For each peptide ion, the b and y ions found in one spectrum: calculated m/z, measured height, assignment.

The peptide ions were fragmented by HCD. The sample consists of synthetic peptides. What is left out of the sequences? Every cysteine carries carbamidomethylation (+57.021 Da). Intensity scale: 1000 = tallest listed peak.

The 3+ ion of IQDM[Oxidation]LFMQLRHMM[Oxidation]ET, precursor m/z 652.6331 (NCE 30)
120.066  379 <y1>; 242.150  770 <b2>; 249.108  69 <y2>; 357.177  195 <b3>; 396.144  126 <y3>;
504.212  92 <b4>; 596.767  149 <y9²⁺>; 617.296  126 <b5>; 664.243  103 <y5>; 670.301  368 <y10²⁺>;
715.358  92 <b11²⁺>; 726.843  299 <y11²⁺>; 800.361  218 <y12²⁺>; 820.344  161 <y6>; 857.875  1000 <y13²⁺>;
921.904  230 <y14²⁺>; 933.428  161 <y7>; 1061.487  172 <y8>; 1192.527  195 <y9>; 1339.596  138 <y10>

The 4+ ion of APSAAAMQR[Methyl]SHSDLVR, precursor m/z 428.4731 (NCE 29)
169.097  140 <b2>; 175.119  100 <y1>; 256.129  50 <b3>; 274.187  20 <y2>; 295.169  10 <y5²⁺>;
327.166  20 <b4>; 387.271  190 <y3>; 398.203  20 <b5>; 414.884  60 <y10³⁺>; 438.563  140 <y11³⁺>;
462.242  360 <y12³⁺>; 485.921  280 <y13³⁺>; 492.273  50 <y8²⁺>; 502.298  90 <y4>; 514.932  400 <y14³⁺>;
547.283  150 <y15³⁺>; 556.302  210 <y9²⁺>; 589.330  170 <y5>; 621.822  420 <y10²⁺>; 657.341  720 <y11²⁺>;
692.859  1000 <y12²⁺>; 726.389  20 <y6>; 728.378  270 <y13²⁺>; 771.894  290 <y14²⁺>; 813.421  20 <y7>

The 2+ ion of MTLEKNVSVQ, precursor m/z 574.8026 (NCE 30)
147.076  1000 <y1>; 233.095  220 <b2>; 246.145  230 <y2>; 333.177  30 <y3>; 346.180  20 <b3>;
452.234  40 <b8²⁺>; 458.759  30 <y8²⁺>; 475.222  50 <b4>; 603.317  30 <b5>; 674.383  100 <y6>;
717.360  50 <b6>; 803.426  130 <y7>; 816.428  100 <b7>; 903.460  140 <b8>; 916.510  190 <y8>;
1002.529  110 <b9>; 1017.557  80 <y9>

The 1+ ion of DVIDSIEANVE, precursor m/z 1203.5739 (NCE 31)
215.103  771 <b2>; 247.129  120 <y2>; 328.187  590 <b3>; 443.214  530 <b4>; 530.246  1000 <b5>;
643.330  241 <b6>; 772.372  385 <b7>; 843.409  169 <b8>; 1056.521  253 <b10>

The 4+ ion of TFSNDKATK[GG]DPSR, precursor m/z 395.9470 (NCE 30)
175.119  110 <y1>; 180.106  150 <y3²⁺>; 249.123  70 <b2>; 262.151  110 <y2>; 358.688  20 <y5²⁺>;
359.204  1000 <y3>; 474.231  150 <y4>; 508.778  20 <y8²⁺>; 566.291  50 <y9²⁺>; 623.313  40 <y10²⁺>;
666.829  70 <y11²⁺>; 716.369  70 <y5>; 817.416  40 <y6>; 888.453  80 <y7>

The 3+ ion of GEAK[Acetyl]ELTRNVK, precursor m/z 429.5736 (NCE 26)
147.113  50 <y1>; 187.071  160 <b2>; 258.108  10 <b3>; 309.190  10 <y5²⁺>; 365.732  40 <y6²⁺>;
430.253  140 <y7²⁺>; 515.306  260 <y8²⁺>; 516.325  20 <y4>; 550.825  1000 <y9²⁺>; 615.346  20 <y10²⁺>;
617.373  30 <y5>; 730.457  40 <y6>; 859.500  80 <y7>

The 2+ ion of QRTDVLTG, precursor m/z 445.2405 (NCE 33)
177.087  500 <y2>; 251.124  50 <b4²⁺>; 285.167  20 <b2>; 300.659  20 <b5²⁺>; 407.725  40 <b7²⁺>;
501.242  780 <b4>; 600.310  1000 <b5>; 713.394  620 <b6>

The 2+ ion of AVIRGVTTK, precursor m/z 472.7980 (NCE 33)
147.113  1000 <y1>; 171.113  270 <b2>; 248.160  560 <y2>; 249.163  50 <b5²⁺>; 284.197  20 <b3>;
298.698  10 <b6²⁺>; 331.203  40 <y6²⁺>; 349.208  210 <y3>; 387.745  110 <y7²⁺>; 437.279  140 <y8²⁺>;
440.298  200 <b4>; 448.277  10 <y4>; 497.319  110 <b5>; 505.298  110 <y5>; 596.388  480 <b6>;
661.399  100 <y6>; 697.436  680 <b7>; 774.483  380 <y7>; 798.483  430 <b8>; 873.552  50 <y8>

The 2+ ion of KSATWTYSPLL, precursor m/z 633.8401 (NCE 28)
132.102  270 <y1>; 216.134  10 <b2>; 245.186  140 <y2>; 287.171  20 <b3>; 338.177  20 <b6²⁺>;
342.239  900 <y3>; 388.219  60 <b4>; 419.708  20 <b7²⁺>; 429.271  220 <y4>; 463.224  160 <b8²⁺>;
511.751  380 <b9²⁺>; 568.293  40 <b10²⁺>; 574.298  130 <b5>; 592.334  20 <y5>; 675.346  120 <b6>;
693.382  10 <y6>; 838.409  240 <b7>; 879.461  20 <y7>; 925.441  1000 <b8>; 1022.494  20 <b9>;
1135.578  360 <b10>